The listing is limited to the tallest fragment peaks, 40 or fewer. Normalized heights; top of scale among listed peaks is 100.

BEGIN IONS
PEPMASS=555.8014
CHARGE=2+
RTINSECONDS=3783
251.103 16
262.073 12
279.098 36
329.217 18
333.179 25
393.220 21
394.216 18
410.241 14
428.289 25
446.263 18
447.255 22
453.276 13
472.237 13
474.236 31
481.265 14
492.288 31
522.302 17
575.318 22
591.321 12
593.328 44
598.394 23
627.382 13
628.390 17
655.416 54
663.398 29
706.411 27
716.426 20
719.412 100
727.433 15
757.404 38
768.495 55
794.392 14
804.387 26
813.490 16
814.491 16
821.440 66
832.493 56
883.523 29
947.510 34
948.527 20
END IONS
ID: YDLGGLVM[Oxidation]VK
Estimated probability: 0.99
Mods: oxidation on M8 | Chemical formula: C50H83N11O15S | Monoisotopic mass: 1109.5791 Da | Bond coverage: 5 of 9 | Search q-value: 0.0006 | Protein: Nicotinate-nucleotide pyrophosphorylase [carboxylating] (QPRT, Q15274) | Protein positions: 162-171 | Precursor neutral mass: 1109.588 Da | Stretches of unproven order: G4-L6, M8-K10
Peaks accounted for:
ion	m/z
a2	251.10
b2	279.10
y3-64	329.22
y3	393.22
y4-64	428.29
y4	492.29
y6-64	598.39
y7-64	655.42
y7	719.41
y8-64	768.50
y8	832.49
y9-64	883.52
y9	947.51

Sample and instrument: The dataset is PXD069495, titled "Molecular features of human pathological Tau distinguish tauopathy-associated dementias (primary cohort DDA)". Organism: Homo sapiens. Sample conditions: material: cerebral cortex; clinical group: chronic traumatic encephalopathy; extract: sarkosyl-insoluble fraction. enzyme=trypsin. Measurements were performed with timsTOF Pro as the instrument.